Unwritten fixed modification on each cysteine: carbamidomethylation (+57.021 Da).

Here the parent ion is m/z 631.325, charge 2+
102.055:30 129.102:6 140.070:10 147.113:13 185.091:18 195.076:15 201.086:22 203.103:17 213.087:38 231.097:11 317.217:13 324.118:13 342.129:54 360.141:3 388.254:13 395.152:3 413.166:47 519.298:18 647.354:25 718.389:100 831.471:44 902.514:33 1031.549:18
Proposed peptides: {"ETEALAQMAGIK": "99%"}
Molecular formula: C53H92N14O19S
Theoretical neutral mass: 1260.6384 Da
Share of listed intensity explained: 90%
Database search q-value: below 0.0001
Taxon: Pseudomonas putida
Annotated peaks: 718.389: y7+, 342.129: b3-H2O+, 413.166: b4-H2O+, 831.471: y8+, 213.087: b2-H2O+, 902.514: y9+, 102.055: a1+, 647.354: y6+, 201.086: int(EA), 1031.549: y10+, 519.298: y5+, 203.103: a2+, 147.113: y1+, 388.254: y4+, 317.217: y3+, 231.097: b2+, 129.102: y1-H2O+, 360.141: b3+

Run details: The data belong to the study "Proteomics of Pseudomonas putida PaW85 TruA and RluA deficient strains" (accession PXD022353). The material is from Pseudomonas putida KT2440. Sample conditions: strain: PaW85 (KT2440 isogenic); material: whole cells; genotype: truA deletion; medium: M9 glucose + casamino acids; time: mid-log phase. The peptides come from proteins digested with trypsin. The peptides were measured on LTQ Orbitrap XL.